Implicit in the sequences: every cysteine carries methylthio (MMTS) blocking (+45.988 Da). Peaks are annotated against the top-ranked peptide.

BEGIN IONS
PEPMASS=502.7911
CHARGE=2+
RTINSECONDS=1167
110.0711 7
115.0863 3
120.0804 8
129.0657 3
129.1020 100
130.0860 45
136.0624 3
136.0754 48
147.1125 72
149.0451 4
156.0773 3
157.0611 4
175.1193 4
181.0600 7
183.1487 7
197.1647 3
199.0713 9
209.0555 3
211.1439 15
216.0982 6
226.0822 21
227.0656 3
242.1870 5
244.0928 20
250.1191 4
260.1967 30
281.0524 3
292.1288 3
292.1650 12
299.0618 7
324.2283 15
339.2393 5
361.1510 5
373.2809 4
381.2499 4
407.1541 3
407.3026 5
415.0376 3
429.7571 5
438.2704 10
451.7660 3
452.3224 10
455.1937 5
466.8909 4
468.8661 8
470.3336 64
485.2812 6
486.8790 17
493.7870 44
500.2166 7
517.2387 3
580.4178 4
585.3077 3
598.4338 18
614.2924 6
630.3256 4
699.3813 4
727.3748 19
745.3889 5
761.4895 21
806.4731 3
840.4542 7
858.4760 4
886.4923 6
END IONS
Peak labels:
* 147.1125 = y1 +K
* 260.1967 = y2 +L
* 373.2809 = y3 +L
* 470.3336 = y4 +P
* 598.4338 = y5 +K
* 761.4895 = y6 +Y
* 381.2499 = y6^2
* 438.2704 = y7^2 +N
* 244.0928 = b2 +EN
* 407.1541 = b3 +Y
* 745.3889 = b6 +KPL
* 858.4760 = b7 +L
* 129.1020 = y1-18
* 130.0860 = y1-17
* 242.1870 = y2-18
* 452.3224 = y4-18
* 429.7571 = y7-17^2
* 226.0822 = b2-18
* 227.0656 = b2-17
* 517.2387 = b4-18
* 614.2924 = b5-18
* 727.3748 = b6-18
* 840.4542 = b7-18
* 216.0982 = a2
* 493.7870 = prec-18^2
* 183.1487 = internal PL-28
* 211.1439 = internal PL
* 292.1650 = internal YK
* 324.2283 = internal PLL
* 339.2393 = internal KPL
* 136.0754 = immonium Y
ID: ENYKPLLK
Estimated confidence: almost certain, 99%
Monoisotopic mass: 1003.5702 Da
Precursor mass error: -2.6 ppm
Intensity explained: 80%
Cleavages seen: 7 of 7
Protein: LINE-1 retrotransposable element ORF2 protein (O00370)
Position in protein: 783-790
Species: Homo sapiens

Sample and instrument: Sample: Homo sapiens. Recombinant full-length ORF2p (expressed in Sf9 insect cells) cross-linked with BS3, digested, analysed by LC-MS/MS on an Orbitrap Exploris 480 for cross-link identification. Sample details: material: purified full-length ORF2p protein; treatment: BS3 cross-linker. Protein digestion was performed with trypsin. Instrument: Orbitrap Exploris 480 (fragmentation by HCD).